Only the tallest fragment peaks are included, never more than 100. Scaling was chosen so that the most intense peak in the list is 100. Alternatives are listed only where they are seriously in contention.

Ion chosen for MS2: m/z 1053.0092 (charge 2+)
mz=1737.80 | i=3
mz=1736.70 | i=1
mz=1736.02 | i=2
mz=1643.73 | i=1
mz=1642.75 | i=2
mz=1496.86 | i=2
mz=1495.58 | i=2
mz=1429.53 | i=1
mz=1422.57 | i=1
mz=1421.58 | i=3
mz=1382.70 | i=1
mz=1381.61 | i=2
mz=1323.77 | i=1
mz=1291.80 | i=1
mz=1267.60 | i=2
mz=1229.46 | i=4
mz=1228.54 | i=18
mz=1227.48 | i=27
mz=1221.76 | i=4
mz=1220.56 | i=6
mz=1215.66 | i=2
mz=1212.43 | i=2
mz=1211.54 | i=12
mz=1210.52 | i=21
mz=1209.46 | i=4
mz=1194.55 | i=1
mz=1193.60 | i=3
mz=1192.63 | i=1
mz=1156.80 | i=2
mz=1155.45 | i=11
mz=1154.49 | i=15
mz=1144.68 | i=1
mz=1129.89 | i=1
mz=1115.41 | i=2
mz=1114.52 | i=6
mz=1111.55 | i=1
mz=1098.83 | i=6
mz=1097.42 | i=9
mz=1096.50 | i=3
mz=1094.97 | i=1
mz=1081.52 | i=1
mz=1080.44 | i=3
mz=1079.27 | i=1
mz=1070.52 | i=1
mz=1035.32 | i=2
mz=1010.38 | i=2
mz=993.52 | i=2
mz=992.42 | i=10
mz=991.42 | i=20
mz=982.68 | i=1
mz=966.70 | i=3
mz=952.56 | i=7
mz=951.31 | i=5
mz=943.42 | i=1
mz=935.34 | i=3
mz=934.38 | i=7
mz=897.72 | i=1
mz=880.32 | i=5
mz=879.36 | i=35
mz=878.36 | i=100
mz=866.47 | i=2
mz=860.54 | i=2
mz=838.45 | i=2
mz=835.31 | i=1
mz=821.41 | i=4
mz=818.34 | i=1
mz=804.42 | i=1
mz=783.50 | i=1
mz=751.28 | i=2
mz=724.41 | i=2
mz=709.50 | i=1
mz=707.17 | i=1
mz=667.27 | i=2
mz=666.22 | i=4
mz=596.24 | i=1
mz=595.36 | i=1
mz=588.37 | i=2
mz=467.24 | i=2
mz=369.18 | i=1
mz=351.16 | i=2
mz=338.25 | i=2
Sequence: AEYVFNNLYIPDAQEYR, 99%
Mods: none
Chemical formula: C97H137N23O30
Precursor mass error: +6.5 ppm
Bonds covered: 8 of 16
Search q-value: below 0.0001
Protein: ABC transporter ATP-binding/permease protein YojI (yojI, P33941)
Protein positions: 206-222
Taxon: Escherichia coli
Order not shown by the fragments: A1-F5, P11-D12, A13-E15, Y16-R17
Annotated peaks: 338.25 = y2 | 666.22 = y5 | 667.27 = y5 13C | 821.41 = b7-NH3 | 878.36 = y7 | 879.36 = y7 13C | 934.38 = b8-NH3 | 935.34 = b8-NH3 13C | 951.31 = b8 | 991.42 = y8 | 992.42 = y8 13C | 1096.50 = b9-H2O | 1097.42 = b9-NH3 | 1114.52 = b9 | 1115.41 = b9 13C | 1154.49 = y9 | 1155.45 = y9 13C | 1209.46 = b10-H2O | 1210.52 = b10-NH3 | 1211.54 = b10-NH3 13C | 1227.48 = b10 | 1228.54 = b10 13C | 1267.60 = y10 | 1381.61 = y11 | 1382.70 = y11 13C | 1421.58 = b12-H2O | 1495.58 = y12

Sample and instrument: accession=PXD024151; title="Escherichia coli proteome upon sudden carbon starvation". Source organism: Escherichia coli. The sample: material: cells. Proteolytic enzyme: trypsin. Note that the data were acquired on LTQ Orbitrap Elite with CID fragmentation. Fragment tolerance: 0.5 m/z.